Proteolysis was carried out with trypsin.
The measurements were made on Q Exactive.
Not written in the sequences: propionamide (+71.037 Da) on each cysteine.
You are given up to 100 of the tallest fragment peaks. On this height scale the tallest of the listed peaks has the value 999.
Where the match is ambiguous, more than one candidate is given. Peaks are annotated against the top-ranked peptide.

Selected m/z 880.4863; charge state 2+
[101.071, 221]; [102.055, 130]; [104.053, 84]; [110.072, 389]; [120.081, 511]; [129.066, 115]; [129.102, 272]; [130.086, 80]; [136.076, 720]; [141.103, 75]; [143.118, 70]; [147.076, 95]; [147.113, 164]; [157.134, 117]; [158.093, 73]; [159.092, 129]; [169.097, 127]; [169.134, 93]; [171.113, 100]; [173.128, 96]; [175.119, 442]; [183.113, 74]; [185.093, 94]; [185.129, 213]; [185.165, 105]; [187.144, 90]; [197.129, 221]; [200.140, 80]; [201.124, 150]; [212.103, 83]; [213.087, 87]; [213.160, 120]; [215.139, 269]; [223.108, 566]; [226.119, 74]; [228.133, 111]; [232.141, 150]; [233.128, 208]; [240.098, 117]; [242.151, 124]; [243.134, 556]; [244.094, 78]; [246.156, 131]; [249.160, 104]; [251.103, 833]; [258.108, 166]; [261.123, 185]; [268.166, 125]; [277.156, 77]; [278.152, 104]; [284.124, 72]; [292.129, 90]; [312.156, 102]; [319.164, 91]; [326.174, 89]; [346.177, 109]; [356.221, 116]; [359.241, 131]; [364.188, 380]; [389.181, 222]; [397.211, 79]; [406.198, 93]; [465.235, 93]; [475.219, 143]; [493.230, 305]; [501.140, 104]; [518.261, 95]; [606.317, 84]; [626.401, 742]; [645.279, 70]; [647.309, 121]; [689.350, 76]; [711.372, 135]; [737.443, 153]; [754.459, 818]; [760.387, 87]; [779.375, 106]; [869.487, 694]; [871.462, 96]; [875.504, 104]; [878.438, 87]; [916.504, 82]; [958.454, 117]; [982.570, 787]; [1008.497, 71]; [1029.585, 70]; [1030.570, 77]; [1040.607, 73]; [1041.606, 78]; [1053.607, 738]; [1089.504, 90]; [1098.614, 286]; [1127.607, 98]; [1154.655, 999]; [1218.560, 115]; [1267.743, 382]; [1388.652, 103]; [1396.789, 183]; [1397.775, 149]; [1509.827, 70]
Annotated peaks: 175.119: y1 +R | 246.156: y2 +A | 359.241: y3 +L | 626.401: y6 +PGL | 754.459: y7 +Q | 869.487: y8 +D | 982.570: y9 +L | 1053.607: y10 +A | 1154.655: y11 +T | 1267.743: y12 +L | 1396.789: y13 +E | 251.103: b2 +SY | 364.188: b3 +L | 493.230: b4 +E | 606.317: b5 +L | 158.093: y1-NH3 | 346.177: b3-H2O | 475.219: b4-H2O | 689.350: b6-H2O | 760.387: b7-H2O | 223.108: a2 | 465.235: a4 | 143.118: internal GL-CO | 157.134: internal AL-CO | 171.113: internal GL | 185.129: internal AL | 187.144: internal LT-CO | 197.129: internal LT-H2O | 215.139: internal LT | 226.119: internal QP | 243.134: internal LE | 244.094: internal DQ | 249.160: internal YL-CO | 268.166: internal PGL | 277.156: internal YL | 356.221: internal LEL | 406.198: internal YLE | 101.071: imm(Q) | 102.055: imm(E) | 136.076: imm(Y)
Match: SYLELTALDQPGLLAR
Conf.: very high
PTMs: none; Calculated monoisotopic mass: 1758.9516 Da; Backbone bonds with an ion: 12 of 15